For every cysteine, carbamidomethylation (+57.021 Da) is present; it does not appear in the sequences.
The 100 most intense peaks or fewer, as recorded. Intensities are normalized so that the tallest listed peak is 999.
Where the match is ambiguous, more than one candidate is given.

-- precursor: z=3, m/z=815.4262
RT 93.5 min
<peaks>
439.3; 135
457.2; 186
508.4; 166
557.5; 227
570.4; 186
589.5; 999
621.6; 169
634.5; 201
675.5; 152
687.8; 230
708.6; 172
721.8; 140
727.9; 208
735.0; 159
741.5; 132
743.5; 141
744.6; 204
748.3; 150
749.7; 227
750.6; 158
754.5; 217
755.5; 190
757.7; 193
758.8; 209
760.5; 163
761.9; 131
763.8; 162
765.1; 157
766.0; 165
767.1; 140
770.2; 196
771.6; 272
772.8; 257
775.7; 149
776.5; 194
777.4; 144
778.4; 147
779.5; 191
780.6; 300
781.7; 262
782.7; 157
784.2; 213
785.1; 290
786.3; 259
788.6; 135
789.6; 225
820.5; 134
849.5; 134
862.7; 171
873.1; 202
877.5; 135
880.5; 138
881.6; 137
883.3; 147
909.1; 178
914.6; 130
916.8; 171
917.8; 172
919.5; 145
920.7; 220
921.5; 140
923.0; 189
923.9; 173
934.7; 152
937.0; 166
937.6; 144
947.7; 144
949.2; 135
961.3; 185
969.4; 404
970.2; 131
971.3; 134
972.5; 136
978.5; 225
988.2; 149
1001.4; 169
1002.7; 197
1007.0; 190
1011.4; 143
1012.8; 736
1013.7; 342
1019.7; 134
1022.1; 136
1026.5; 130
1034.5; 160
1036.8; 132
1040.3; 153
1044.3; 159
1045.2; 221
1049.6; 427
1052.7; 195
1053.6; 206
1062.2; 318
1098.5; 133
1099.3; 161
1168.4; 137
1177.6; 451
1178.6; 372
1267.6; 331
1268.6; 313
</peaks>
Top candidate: TFVAADGKSYQVPM[Oxidation]LAQLSVFR (very high)
Mods: oxidation on M14; Elemental formula: C111H174N28O32S; Monoisotopic mass: 2443.2570 Da; Bonds covered: 10 of 21; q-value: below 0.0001; Source protein: Glia-derived nexin (SERPINE2, A0AAA9S3N0); Protein's organism: Bos taurus; Residues the ladder does not order: T1-F2, V3-D6, G7-S9, Y10-Q11, P13-L15, A16-Q17, F21-R22
Annotated peaks: 589.5 y10(2+), 1012.8 b19(2+), 1177.6 y10, 969.4 b18(2+), 1178.6 y10 iso1, 1267.6 b12, 1062.2 b20(2+), 1268.6 b12 iso1, 920.7 y16(2+), 634.5 b12(2+), 621.6 y5, 508.4 y4, 1168.4 b11, 877.5 b9, 820.5 y7, 1098.5 y20(2+)

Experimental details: Species: Bos taurus. Conditions of this sample: material: follicular fluid extracellular vesicles; setting: small antral follicles 3-6 mm; extract: SDS-PAGE 10 bands, in-gel trypsin digest. Enzymatic digestion was performed using trypsin. What were the spectra measured on? LTQ Orbitrap Velos. Fragments were measured at unit resolution, so match them within 0.5 m/z.